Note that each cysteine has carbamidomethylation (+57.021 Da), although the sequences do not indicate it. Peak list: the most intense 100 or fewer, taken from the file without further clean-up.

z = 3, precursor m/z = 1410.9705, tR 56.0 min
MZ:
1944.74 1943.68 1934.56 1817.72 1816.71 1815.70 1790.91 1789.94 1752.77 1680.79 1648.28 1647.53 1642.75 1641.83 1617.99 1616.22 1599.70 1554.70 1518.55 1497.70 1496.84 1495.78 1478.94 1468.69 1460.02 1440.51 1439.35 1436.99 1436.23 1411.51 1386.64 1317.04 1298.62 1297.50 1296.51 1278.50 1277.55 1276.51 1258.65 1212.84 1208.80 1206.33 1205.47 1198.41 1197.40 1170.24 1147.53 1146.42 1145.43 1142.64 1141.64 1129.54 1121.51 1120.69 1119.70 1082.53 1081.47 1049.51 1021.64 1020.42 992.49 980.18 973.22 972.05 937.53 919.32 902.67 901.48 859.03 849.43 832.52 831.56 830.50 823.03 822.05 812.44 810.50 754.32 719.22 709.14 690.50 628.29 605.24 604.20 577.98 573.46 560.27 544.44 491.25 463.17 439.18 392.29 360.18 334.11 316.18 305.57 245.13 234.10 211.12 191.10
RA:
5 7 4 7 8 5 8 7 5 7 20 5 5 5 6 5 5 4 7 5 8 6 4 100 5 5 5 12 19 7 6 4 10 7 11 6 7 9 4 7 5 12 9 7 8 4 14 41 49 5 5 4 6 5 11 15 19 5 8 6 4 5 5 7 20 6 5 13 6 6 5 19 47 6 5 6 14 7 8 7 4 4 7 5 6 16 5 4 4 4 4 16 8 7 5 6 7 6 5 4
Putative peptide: AFDEDEDDPYVPMRPGVATPLVSSSDYMPM[+15.9949]APQNVSASK picked at isotope +1 85%
PTMs: oxidation on M30
Matched intensity: 50%
Bonds covered: 17 of 38
Source protein: Insulin receptor substrate 4 (IRS4, O14654)
Protein positions: 691-729
Species: Homo sapiens
Peak labels: 191.10 [a(2)]; 234.10 [y(2)]; 316.18 [b(3)-H2O]; 334.11 [b(3)]; 392.29 [y(4)]; 463.17 [b(4)]; 491.25 [y(5)]; 560.27 [b(5)-H2O]; 573.46 [y(11)++]; 605.24 [y(6)]; 830.50 [y(8)]; 831.56 [y(8) 13C]; 901.48 [y(9)]; 902.67 [y(9) 13C]; 919.32 [b(8)-H2O]; 937.53 [b(8)]; 1145.43 [y(11)]; 1146.42 [y(11) 13C]; 1197.40 [b(10)]; 1198.41 [b(10) 13C]; 1258.65 [y(12)-H2O]; 1276.51 [y(12)]; 1277.55 [y(12) 13C]; 1296.51 [b(11)]; 1297.50 [b(11) 13C]; 1468.69 [b(27)-H2O++]; 1554.70 [y(14)]; 1641.83 [y(15)]; 1642.75 [y(15) 13C]; 1647.53 [y(31)++]; 1680.79 [b(14)]; 1815.70 [y(17)]; 1816.71 [b(16)-H2O]

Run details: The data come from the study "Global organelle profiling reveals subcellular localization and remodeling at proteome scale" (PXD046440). Organisms in this study: Homo sapiens and Human coronavirus OC43. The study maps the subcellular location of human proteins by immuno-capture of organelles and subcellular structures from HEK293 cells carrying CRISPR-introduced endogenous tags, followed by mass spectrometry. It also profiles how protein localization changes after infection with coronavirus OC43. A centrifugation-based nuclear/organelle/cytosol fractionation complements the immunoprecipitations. Sample details: strain: HEK293; material: cells. The proteins had been digested by trypsin. Spectra were recorded on Orbitrap Fusion Lumos using HCD fragmentation. Expect fragment mass errors of up to 0.5 m/z.